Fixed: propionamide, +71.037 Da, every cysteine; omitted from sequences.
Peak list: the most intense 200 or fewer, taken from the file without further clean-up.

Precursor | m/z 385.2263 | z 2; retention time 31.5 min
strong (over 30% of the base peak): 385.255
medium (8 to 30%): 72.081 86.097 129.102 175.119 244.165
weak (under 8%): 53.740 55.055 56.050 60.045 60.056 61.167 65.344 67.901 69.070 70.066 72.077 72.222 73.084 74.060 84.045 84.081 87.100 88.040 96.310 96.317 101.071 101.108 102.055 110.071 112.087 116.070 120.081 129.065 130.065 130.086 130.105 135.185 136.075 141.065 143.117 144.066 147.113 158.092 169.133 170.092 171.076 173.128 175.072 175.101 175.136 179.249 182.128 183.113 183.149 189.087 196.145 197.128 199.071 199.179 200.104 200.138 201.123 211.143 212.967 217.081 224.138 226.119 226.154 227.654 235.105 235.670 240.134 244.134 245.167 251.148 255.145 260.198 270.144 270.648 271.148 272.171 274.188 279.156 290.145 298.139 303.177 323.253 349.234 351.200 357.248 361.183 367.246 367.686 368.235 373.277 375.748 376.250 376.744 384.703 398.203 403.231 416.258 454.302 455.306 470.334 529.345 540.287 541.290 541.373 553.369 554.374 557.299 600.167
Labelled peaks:
147.113 y1 +K
244.165 y2 +P
357.248 y3 +I
454.302 y4 +P
227.654 y4^2+
553.369 y5 +V
217.081 b2 +DT
129.102 y1-H2O
130.086 y1-NH3
226.154 y2-H2O
199.071 b2-H2O
298.139 b3-H2O
88.040 a1
189.087 a2
169.133 internal VP-CO
173.128 internal TV-CO
183.113 internal TV-H2O
183.149 internal PI-CO
197.128 internal VP
201.123 internal TV
211.143 internal PI
70.066 immonium P
72.081 immonium V
74.060 immonium T
84.081 immonium K-NH3
86.097 immonium L/I
101.108 immonium K
73.084 immonium V M+1
87.100 immonium L/I M+1
130.105 y1-H2O M+1
245.167 y2 M+1
455.306 y4 M+1
554.374 y5 M+1
First choice: DTVPIPK
Confidence: secure
PTMs: none
Formula: C35H60N8O11
Calculated mass: 768.4382 Da
Precursor mass error: -0.1 ppm
Bond coverage: 5 of 6
Protein: Phosphoenolpyruvate carboxykinase, cytosolic [GTP] (PCK1, Q8HYZ4)
Precursor neutral mass: 768.438 Da

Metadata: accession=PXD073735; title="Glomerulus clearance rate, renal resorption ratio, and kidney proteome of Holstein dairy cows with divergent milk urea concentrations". Sample organism: Bos taurus. Sample conditions: strain: German Holstein; material: kidney cortex and medulla; medium: total mixed ration, 15% crude protein. Proteolysis was carried out with trypsin. The instrument in this experiment was Q Exactive HF.